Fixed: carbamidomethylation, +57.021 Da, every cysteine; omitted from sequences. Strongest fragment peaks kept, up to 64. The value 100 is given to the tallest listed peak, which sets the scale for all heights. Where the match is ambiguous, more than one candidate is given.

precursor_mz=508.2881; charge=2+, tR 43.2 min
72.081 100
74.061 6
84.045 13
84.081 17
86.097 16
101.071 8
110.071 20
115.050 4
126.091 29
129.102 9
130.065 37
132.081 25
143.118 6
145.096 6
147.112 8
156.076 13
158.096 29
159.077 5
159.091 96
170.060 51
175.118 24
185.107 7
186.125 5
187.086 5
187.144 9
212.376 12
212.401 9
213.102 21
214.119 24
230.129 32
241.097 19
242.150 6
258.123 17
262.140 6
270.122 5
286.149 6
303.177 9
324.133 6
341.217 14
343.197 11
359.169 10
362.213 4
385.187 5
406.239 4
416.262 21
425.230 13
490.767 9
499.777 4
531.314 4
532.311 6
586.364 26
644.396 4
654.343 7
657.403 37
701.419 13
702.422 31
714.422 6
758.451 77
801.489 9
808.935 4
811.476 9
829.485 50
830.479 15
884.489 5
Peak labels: 175.118 y1 +R | 303.177 y2 +Q | 416.262 y3 +L | 586.364 y4 +K(+42.01) | 657.403 y5 +A | 758.451 y6 +T | 829.485 y7 +A | 258.123 b2 +WA | 359.169 b3 +T | 286.149 y2-NH3 | 811.476 y7-H2O | 406.239 y7-H2O^2 | 230.129 a2 | 499.777 precursor-NH3^2 | 343.197 internal TAK(+42.01) | 74.061 imm(T) | 84.045 imm(Q-NH3) | 86.097 imm(L/I) | 101.071 imm(Q) | 126.091 imm(K(ac)-NH3) | 143.118 imm(K(ac)) | 159.091 imm(W)
Plausible peptides:
1) WATAK(+42.01)LQR (99%)
Mods: acetylation on K5 | Calculated mass: 1014.5611 Da | Backbone bonds with an ion: 7 of 7 | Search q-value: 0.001 | Protein's organism: Mus musculus

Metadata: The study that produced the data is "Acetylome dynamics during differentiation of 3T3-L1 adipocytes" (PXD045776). Origin (species): Mus musculus. The study follows how protein lysine acetylation changes during differentiation of mouse 3T3-L1 preadipocytes into mature adipocytes. Cells were sampled at the start of differentiation (day 0), an intermediate stage (day 5) and a terminal stage (day 10) in triplicate, and acetylated peptides were enriched and quantified label-free. Experimental condition: strain: 3T3-L1; material: differentiating adipocyte cells; extract: acetyl-lysine peptide immunoaffinity enrichment. The peptides come from proteins digested with trypsin. MS used: Q Exactive HF.